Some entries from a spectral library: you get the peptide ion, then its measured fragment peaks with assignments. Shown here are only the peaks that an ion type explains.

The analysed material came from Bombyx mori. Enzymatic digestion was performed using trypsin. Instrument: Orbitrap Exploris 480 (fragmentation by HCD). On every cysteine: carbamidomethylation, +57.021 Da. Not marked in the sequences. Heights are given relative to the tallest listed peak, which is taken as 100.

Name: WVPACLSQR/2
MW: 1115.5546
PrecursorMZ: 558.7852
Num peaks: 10
159.092 13 imm W
175.119 9 y1+
258.160 50 a2+
329.128 8 PAC internal
390.210 8 y3+
416.210 24 y7++
503.295 8 y4+
663.326 28 y5+
734.363 31 y6+
831.416 100 y7+
P(correct): 99%

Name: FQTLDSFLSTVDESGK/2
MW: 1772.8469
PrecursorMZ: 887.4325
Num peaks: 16
259.109 29 b2-NH3+
276.135 100 b2+
291.167 27 y3+
359.172 31 b3-H2O+
377.182 39 b3+
420.210 19 y4+
535.236 37 y5+
634.302 22 y6+
735.355 28 y7+
822.386 67 y8+
935.473 46 y9+
1082.538 22 y10+
1169.573 43 y11+
1284.600 54 y12+
1397.681 28 y13+
1498.731 56 y14+
P(correct): 99%

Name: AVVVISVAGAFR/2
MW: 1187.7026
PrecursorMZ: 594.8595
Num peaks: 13
143.118 63 a2+
153.102 54 b2-H2O+
171.113 87 b2+
175.119 53 y1+
270.182 87 b3+
369.254 19 b4+
450.248 21 y4+
521.285 34 y5+
620.355 24 y6+
707.386 100 y7+
820.469 93 y8+
919.538 60 y9+
1018.607 30 y10+
P(correct): 99%

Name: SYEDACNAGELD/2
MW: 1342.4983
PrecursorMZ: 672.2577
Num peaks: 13
223.108 100 a2+
247.129 76 y2+
251.103 34 b2+
258.108 16 AGE internal
300.156 8 GEL internal
346.119 19 ACN internal
372.152 11 NAGE internal
380.147 10 b3+
495.172 10 b4+
548.192 10 b5-H2O+
566.213 15 b5+
840.278 7 b7+
911.316 12 b8+
P(correct): 99%